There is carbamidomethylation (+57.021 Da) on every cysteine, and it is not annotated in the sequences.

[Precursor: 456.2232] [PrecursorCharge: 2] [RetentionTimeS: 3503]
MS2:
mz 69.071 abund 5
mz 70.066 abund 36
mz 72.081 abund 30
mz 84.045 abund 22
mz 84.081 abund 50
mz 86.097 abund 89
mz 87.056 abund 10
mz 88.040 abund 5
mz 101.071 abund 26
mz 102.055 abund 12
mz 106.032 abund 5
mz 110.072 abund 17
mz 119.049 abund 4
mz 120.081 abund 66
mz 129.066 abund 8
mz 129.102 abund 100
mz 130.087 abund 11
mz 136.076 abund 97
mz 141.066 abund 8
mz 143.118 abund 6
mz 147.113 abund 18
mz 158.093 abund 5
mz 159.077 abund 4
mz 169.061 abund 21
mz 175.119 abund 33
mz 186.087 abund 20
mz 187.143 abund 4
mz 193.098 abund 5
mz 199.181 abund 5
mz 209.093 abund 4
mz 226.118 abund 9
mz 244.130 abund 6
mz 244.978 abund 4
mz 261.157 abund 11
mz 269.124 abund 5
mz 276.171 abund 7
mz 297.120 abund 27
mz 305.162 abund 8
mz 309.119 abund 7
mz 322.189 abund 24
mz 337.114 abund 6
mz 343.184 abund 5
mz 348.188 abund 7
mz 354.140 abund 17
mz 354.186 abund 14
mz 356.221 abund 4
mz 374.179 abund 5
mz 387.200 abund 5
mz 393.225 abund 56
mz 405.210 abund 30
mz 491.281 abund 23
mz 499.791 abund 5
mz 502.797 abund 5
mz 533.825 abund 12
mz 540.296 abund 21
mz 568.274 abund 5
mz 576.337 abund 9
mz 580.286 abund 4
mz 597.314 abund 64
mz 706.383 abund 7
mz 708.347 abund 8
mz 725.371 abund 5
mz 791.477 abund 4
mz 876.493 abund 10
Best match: EGQGFAFR - confident
Modified residues: none
Monoisotopic mass: 910.4297 Da
Error: +2.3 ppm
Intensity explained: 36%
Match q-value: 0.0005
Species: Homo sapiens
Neutral mass: 910.432 Da
Assignments:
84.045	immonium E-H2O
101.071	immonium Q
102.055	a1
120.081	immonium F
158.093	y1-NH3
159.077	a2
169.061	b2-H2O
175.119	y1
297.120	b3-H2O
305.162	y2-NH3
322.189	y2
354.140	b4-H2O
393.225	y3
540.296	y4
580.286	y5-NH3
597.314	y5
708.347	y6-NH3
725.371	y6

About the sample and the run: Material from Homo sapiens was analysed. The digesting enzyme was trypsin. These are HCD spectra acquired on Q Exactive HF.